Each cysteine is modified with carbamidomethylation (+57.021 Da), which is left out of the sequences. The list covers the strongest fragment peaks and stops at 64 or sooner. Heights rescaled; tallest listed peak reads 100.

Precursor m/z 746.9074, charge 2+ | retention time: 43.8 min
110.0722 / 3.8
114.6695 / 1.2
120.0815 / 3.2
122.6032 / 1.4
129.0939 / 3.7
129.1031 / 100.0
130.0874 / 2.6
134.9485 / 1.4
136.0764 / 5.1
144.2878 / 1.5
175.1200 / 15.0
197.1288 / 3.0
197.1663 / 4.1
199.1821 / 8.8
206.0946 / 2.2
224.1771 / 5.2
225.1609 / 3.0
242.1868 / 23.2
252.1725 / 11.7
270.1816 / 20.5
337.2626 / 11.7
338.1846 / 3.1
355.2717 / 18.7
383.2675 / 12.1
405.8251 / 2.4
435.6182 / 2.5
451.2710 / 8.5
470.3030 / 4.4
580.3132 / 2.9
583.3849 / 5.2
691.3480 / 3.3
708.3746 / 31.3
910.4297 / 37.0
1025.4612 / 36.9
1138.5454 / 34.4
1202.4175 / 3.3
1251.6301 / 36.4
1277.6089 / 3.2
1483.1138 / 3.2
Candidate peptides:
* IKLLDSDQELYR (99%)
Modifications: none; Theoretical neutral mass: 1491.7933 Da; Mass error: +4.6 ppm; Cleavages seen: 9 of 11; Organism: Homo sapiens; Neutral mass: 1491.800 Da; Stretches of unproven order: I1-K2, S6-D7
Interpreted peaks:
Imm-Y: 136.0764
y(1): 175.1200
b(2)-H2O: 224.1771
b(2)-NH3: 225.1609
b(2): 242.1868
b(3)-H2O: 337.2626
y(2): 338.1846
b(3): 355.2717
y(3): 451.2710
int KLLD: 470.3030
y(4): 580.3132
b(5): 583.3849
y(5)-NH3: 691.3480
y(5): 708.3746
y(7): 910.4297
y(8): 1025.4612
y(9): 1138.5454
y(10): 1251.6301

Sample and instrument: Sample source (organism): Homo sapiens. Fragmentation | HCD.